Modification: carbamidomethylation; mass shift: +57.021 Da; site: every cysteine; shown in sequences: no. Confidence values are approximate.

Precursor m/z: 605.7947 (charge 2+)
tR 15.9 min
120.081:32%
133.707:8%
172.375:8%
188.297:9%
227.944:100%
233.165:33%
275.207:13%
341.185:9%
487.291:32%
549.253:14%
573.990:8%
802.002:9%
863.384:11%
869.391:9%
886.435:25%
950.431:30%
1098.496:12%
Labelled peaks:
y2 275.21
y4 487.29
y8 950.43
y9^2 549.25
y8-64 886.44
a2 233.17
internal-PDK 341.19
F immonium 120.08
Candidate peptides: {"IFSNM[Oxidation]DPDKK": "99%"}
Modified residues: oxidation on M5
Chemical formula: C52H83N13O18S
Monoisotopic mass: 1209.5700 Da
Share of listed intensity explained: 52%
Backbone bonds with an ion: 4 of 9
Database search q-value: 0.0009
Protein's organism: Heterocephalus glaber
Precursor neutral mass: 1209.575 Da
Stretches of unproven order: S3-D6, P7-D8

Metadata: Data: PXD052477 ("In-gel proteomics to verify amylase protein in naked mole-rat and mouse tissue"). The study covers Mus musculus and Heterocephalus glaber. Tissue homogenized in RIPA, SDS-PAGE, gel bands (22-65 kDa) excised, reduced, alkylated, trypsin digested, StageTip cleanup; nanoLC C18 on Orbitrap Exploris 480 with FAIMS (-40/-60 V), DDA top 12. Experimental condition: extract: in-gel tryptic digest. Proteolytic enzyme: trypsin. Measured on Orbitrap Exploris 480 (HCD).